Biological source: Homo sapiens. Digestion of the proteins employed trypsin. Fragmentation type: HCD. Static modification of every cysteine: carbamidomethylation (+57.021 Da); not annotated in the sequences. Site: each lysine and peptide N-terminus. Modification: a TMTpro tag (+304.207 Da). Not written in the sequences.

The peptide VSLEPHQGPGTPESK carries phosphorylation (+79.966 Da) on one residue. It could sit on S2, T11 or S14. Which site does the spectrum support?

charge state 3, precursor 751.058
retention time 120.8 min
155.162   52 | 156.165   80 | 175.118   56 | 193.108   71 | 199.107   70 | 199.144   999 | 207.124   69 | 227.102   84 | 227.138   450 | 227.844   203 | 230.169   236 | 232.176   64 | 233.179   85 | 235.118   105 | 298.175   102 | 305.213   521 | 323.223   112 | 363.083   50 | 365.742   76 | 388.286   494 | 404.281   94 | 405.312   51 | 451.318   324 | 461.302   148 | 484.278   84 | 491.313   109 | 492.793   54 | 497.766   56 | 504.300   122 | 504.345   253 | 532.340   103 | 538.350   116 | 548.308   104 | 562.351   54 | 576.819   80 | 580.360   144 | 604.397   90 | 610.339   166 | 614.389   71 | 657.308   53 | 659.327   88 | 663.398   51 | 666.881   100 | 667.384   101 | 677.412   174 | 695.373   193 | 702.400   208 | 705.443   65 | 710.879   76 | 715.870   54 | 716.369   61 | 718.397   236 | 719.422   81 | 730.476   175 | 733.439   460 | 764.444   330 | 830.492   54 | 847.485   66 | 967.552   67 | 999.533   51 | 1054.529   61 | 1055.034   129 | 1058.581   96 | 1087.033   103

Supporting ion data: y(2) at 538.350 and y(4) at 764.444. Fit: T11, not S14. Agreement with b(2) at 491.313, b(7)^2 at 548.308 and b(4) at 733.439 is found for T11 but not for S2. The site is T11, that is, VSLEPHQGPGT(ph)PESK.

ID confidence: 99%
Peak labels: whole tag (305.213); b(1) (404.281); y(1) (451.318); b(6)^2 (484.278); b(2) (491.313); y(2) (538.350); b(7)^2 (548.308); b(8)^2 (576.819); b(3) (604.397); b(11)-H3PO4^2 (695.373); a(4) (705.443); y(11)-H3PO4^2 (710.879); prec-H3PO4^3 (718.397); b(4) (733.439); y(4) (764.444); b(5) (830.492); y(5)-H3PO4 (847.485); b(6) (967.552); y(8)-H3PO4 (1058.581)